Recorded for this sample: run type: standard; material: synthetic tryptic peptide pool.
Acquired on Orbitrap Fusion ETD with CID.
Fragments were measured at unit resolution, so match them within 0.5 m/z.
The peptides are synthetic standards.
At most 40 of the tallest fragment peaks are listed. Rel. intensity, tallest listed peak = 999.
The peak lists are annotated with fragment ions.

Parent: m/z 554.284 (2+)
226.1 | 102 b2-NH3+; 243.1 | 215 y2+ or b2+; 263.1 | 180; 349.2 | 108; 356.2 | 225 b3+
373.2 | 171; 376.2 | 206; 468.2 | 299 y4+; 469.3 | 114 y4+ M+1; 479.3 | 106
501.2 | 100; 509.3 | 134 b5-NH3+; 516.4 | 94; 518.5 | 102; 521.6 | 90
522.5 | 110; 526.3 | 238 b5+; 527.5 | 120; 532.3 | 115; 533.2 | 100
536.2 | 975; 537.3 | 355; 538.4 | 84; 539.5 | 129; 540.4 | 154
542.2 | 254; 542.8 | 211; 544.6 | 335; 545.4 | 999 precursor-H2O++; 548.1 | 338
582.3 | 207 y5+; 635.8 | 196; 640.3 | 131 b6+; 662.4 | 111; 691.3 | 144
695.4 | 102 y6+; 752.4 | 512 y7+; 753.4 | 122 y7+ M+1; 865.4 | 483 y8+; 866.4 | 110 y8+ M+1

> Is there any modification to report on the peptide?
No modifications to list.

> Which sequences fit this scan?
NQLGLNPQSH
Chance of being right: 0.99

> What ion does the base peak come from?
mz=545.4; ion=precursor-H2O++; description=the whole peptide after loss of water

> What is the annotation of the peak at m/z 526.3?
m/z: 526.3 | Ion: b5+ | Description: the first 5 residues (NQLGL), charge 1+